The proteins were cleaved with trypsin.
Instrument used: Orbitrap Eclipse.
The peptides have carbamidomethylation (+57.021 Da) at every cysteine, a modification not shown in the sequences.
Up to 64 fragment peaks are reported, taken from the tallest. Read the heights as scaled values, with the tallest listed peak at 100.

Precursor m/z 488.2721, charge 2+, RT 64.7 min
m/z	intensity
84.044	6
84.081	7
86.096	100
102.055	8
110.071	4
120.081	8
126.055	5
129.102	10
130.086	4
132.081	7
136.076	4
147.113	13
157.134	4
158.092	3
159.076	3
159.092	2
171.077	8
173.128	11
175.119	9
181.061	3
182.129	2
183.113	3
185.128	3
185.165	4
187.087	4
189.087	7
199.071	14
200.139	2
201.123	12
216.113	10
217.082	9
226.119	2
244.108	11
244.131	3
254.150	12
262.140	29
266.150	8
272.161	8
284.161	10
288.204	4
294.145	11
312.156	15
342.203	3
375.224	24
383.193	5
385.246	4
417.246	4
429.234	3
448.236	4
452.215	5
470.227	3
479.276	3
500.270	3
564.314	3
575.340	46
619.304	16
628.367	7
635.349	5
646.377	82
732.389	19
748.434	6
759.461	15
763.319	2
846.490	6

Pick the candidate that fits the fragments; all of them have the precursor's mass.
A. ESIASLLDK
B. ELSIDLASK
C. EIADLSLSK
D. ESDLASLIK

A
Per candidate, the matched b and y ions number 8 for A, 3 for B, 2 for C and 4 for D.

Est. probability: 99%
Peak labels:
- L/I immonium, 86.096
- y6, 646.377
- y5, 575.340
- y2, 262.140
- y3, 375.224
- b3-H2O, 312.156
- y7, 759.461
- b2-H2O, 199.071
- y1, 147.113
- SIA-H2O internal, 254.150
- SI internal, 201.123
- SI-CO internal, 173.128
- y1-H2O, 129.102
- b2, 217.082
- a1, 102.055
- SIA internal, 272.161
- a2, 189.087
- y6-H2O, 628.367
- K-NH3 immonium, 84.081
- E-H2O immonium, 84.044
- y8, 846.490
- b4-H2O, 383.193
- y1-NH3, 130.086
- IA-CO internal, 157.134
- IASL internal, 385.246
- IA internal, 185.128
- b5-H2O, 470.227
- AS internal, 159.076
- LLD internal, 342.203
- SI-H2O internal, 183.113
- SLLD internal, 429.234
- y2-H2O, 244.131